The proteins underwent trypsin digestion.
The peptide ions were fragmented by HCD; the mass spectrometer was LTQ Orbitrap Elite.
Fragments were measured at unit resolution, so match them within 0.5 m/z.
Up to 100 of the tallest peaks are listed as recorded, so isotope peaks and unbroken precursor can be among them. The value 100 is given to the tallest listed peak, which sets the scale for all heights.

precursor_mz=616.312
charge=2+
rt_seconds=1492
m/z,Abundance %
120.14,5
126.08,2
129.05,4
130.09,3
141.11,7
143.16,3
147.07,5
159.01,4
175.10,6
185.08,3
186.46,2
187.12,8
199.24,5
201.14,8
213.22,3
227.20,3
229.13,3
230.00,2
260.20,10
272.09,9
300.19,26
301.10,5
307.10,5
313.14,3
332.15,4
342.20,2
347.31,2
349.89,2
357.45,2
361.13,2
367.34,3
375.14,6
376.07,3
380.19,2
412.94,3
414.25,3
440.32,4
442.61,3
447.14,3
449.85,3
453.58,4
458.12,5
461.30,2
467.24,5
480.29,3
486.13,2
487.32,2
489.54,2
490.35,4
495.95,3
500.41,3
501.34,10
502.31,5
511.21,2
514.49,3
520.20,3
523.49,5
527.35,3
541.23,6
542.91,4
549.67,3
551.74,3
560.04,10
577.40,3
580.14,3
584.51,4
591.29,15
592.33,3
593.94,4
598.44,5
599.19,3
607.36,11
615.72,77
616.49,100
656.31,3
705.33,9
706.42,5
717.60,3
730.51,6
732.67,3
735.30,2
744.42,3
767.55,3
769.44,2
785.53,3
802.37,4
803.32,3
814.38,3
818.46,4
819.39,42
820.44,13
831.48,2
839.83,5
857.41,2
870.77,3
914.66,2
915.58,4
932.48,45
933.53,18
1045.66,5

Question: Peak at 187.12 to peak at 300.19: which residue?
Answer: Measured gap 113.07 versus residue mass 113.08: a match to leucine or isoleucine (L/I).

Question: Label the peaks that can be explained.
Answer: y(1) +K at 147.07, y(2) +I at 260.20, y(3) +D at 375.14, y(4) +D at 490.35, y(5) +T at 591.29, y(6) +N at 705.33, y(7) +N at 819.39, y(8) +L at 932.48, y(9) +I at 1045.66, y(9)(2+) at 523.49, b(2) +AD at 187.12, b(3) +I at 300.19, b(5) +LN at 527.35, b(8) +NTD at 857.41, y(1)-H2O at 129.05, y(7)-NH3 at 802.37, a(2) at 159.01, a(3) at 272.09, p-H2O(2+) at 607.36, y(5) isotope at 592.33, y(6) isotope at 706.42, y(7) isotope at 820.44, y(8) isotope at 933.53

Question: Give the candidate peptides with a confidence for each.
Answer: ADILNNTDDIK (99%)

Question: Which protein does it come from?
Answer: Small GTP-binding protein (Ccel_3103, B8I069, Ruminiclostridium cellulolyticum), residues 127 to 137.

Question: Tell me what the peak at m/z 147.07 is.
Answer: m/z 147.07 is y(1): the last residue (K), charge 1+.